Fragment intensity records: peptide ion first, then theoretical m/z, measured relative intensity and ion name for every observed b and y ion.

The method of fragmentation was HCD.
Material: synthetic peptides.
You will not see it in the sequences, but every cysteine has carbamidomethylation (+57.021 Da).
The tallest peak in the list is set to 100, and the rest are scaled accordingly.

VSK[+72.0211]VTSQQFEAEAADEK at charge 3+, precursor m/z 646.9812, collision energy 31
147.113	38	y1
187.108	100	b2
276.155	28	y2
294.174	2	b5++
331.653	1	y6++
367.172	10	y7++
387.224	25	b3
391.182	2	y3
401.719	1	b7++
462.219	8	y4
465.748	2	b8++
486.292	5	b4
505.227	1	y9++
533.257	8	y5
539.282	1	b9++
633.286	10	y11++
639.322	7	b11++
662.299	14	y6
674.372	3	b6
703.844	1	b12++
727.326	1	y13++
733.336	11	y7
802.430	8	b7
862.379	20	y8
920.434	3	y16++
930.489	19	b8
1009.447	14	y9
1077.557	4	b9
1137.506	4	y10

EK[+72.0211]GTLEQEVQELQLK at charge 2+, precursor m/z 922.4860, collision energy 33
147.113	41	y1
260.197	53	y2
330.166	82	b2
387.187	40	b3
388.255	49	y3
488.235	22	b4
501.340	69	y4
630.382	58	y5
758.441	89	y6
857.509	65	y7
986.552	62	y8
1114.610	82	y9
1243.653	100	y10
1356.737	57	y11
1457.785	21	y12
1514.806	79	y13

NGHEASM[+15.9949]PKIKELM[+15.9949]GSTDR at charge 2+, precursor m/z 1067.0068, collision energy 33
172.072	21	b2
175.119	71	y1
290.146	13	y2
391.194	18	y3
478.226	12	y4
535.247	100	y5
1052.504	8	y9

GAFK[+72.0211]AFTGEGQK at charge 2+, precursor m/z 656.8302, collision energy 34
129.066	3	b2
147.113	14	y1
275.171	4	y2
276.134	8	b3
332.193	21	y3
461.235	3	y4
476.250	5	b4
518.257	19	y5
519.267	7	y9++
547.287	3	b5
619.305	25	y6
766.373	45	y7
837.410	100	y8
1037.526	22	y9

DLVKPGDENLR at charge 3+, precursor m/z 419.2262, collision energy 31
175.119	17	y1
229.118	21	b2
288.203	7	y2
305.682	1	b6++
323.661	1	y5++
328.187	2	b3
400.698	56	y7++
402.246	15	y3
464.746	28	y8++
514.280	23	y9++
531.289	7	y4
541.280	1	b10++
570.822	1	y10++
610.356	7	b6
646.315	4	y5
703.337	10	y6
725.383	1	b7
800.390	100	y7
854.425	1	b8
928.485	1	y8

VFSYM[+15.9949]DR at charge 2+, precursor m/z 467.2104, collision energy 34
175.119	46	y1
247.144	17	b2
290.146	5	y2
300.626	1	y4++
334.176	2	b3
417.676	1	y6++
437.181	9	y3
600.245	16	y4
687.277	100	y5
834.345	32	y6

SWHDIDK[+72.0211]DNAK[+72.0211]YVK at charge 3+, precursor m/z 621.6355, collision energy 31
147.113	100	y1
246.181	39	y2
274.119	3	b2
409.245	25	y3
411.178	12	b3
477.719	12	b7++
526.204	44	b4
555.295	3	y8++
592.254	5	b9++
609.361	51	y4
627.773	9	b10++
639.289	24	b5
680.398	47	y5
754.315	50	b6
794.441	30	y6
909.468	39	y7
954.432	12	b7
1069.458	8	b8
1254.539	2	b10

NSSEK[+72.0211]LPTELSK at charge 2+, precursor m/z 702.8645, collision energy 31
147.113	11	y1
202.082	32	b2
234.145	18	y2
289.114	2	b3
337.690	1	y6++
347.229	10	y3
418.157	6	b4
476.271	6	y4
494.290	5	y8++
558.811	1	y9++
577.319	4	y5
586.296	1	b10++
602.327	1	y10++
618.273	5	b5
674.372	100	y6
731.357	4	b6
787.456	29	y7
929.457	1	b8
987.572	23	y8
1116.615	9	y9
1203.647	13	y10